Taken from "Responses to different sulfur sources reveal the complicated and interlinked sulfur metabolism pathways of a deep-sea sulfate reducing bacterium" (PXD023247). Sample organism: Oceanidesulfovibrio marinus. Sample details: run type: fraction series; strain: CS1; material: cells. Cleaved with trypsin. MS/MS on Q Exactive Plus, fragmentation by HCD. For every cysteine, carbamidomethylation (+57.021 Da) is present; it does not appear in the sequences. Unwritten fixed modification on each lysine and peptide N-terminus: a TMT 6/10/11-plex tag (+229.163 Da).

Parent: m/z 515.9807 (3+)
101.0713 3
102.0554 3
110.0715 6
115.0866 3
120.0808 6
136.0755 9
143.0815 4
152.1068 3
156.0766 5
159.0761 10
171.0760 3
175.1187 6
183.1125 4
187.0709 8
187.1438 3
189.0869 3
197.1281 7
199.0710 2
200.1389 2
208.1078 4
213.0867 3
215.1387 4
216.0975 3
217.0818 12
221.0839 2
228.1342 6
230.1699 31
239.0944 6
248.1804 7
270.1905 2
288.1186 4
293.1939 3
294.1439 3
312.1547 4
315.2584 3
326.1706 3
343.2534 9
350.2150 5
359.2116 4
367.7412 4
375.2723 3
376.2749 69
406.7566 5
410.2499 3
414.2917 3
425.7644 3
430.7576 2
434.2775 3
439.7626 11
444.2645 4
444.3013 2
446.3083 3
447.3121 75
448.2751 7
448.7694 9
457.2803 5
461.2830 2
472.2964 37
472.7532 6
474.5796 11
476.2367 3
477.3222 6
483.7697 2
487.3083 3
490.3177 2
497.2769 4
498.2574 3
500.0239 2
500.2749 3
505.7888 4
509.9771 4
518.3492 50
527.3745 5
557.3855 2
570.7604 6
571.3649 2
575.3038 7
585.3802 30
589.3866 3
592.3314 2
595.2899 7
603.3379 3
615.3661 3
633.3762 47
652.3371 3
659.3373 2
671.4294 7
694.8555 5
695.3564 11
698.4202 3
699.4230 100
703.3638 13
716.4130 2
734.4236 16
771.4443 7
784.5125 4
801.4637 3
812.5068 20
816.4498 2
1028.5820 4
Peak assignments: 376.2749 y1+ +K, 447.3121 y2+ +A, 518.3492 y3+ +A, 633.3762 y4+ +D, 734.4236 y5+ +T, 343.2534 b1+ +I, 472.2964 b2+ +E, 585.3802 b3+ +L, 699.4230 b4+ +N, 812.5068 b5+ +L, 1028.5820 b7+ +TD, 615.3661 y4-H2O+, 716.4130 y5-H2O+, 315.2584 a1+, 444.3013 a2+, 557.3855 a3+, 671.4294 a4+, 784.5125 a5+, 509.9771 p-H2O+++, 115.0866 int. AA-CO, 143.0815 int. AA, 159.0761 int. DA-CO, 187.0709 int. DA, 187.1438 int. LT-CO, 189.0869 int. TD-CO, 197.1281 int. LT-H2O, 199.0710 int. TD-H2O, 200.1389 int. LN-CO, 215.1387 int. LT, 217.0818 int. TD, 228.1342 int. LN, 288.1186 int. TDA, 102.0554 imm. E, 230.1699 cleaved tag
Top candidate: IELNLTDAAK
Assignment confidence: very strong
Mods: only the fixed ones | Molecular formula: C63[13C]8H122N14[15N]2O21 | Explained intensity: 67% | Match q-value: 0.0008 | Protein: Chaperone protein ClpB (clpB, A0ABX6NDD3) | Location: 805-814 | Species: Oceanidesulfovibrio marinus | Stretches of unproven order: none